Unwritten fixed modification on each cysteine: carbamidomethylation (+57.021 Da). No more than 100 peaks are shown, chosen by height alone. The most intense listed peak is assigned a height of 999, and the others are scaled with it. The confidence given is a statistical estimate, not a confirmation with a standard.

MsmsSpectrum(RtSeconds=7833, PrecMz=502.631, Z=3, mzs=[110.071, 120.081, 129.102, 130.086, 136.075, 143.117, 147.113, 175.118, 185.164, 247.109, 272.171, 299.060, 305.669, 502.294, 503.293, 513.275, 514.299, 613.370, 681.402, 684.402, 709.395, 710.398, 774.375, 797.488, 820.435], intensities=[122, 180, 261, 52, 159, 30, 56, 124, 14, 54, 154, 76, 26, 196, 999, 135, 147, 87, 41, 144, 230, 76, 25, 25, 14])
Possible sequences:
#1 RVGEAPVIAVIEPR (prob. 0.99)
Modified residues: none | Molecular formula: C67H116N20O19 | Matched intensity: 40% | Source protein: UDP-N-acetylmuramate--L-alanyl-gamma-D-glutamyl-meso-2,6-diaminoheptandioate ligase (mpl, Q88QE7) | Position in protein: 347-360 | Observed mass: 1504.871 Da
Peak annotations: b2-NH3²⁺ at 120.08, y1 at 175.12, y2 at 272.17, b6²⁺ at 305.67, b5 at 513.28, y4 at 514.30, y5 at 613.37, a7 at 681.40, y6 at 684.40, b7 at 709.40, b7+i at 710.40, y7 at 797.49

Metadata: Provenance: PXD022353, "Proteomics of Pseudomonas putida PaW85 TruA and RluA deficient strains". Sample origin: Pseudomonas putida KT2440. Conditions of this sample: strain: PaW85 (KT2440 isogenic); material: whole cells; genotype: rluA deletion; medium: M9 glucose + casamino acids; time: mid-log phase. The proteins were cleaved with trypsin. Note that the instrument was LTQ Orbitrap XL.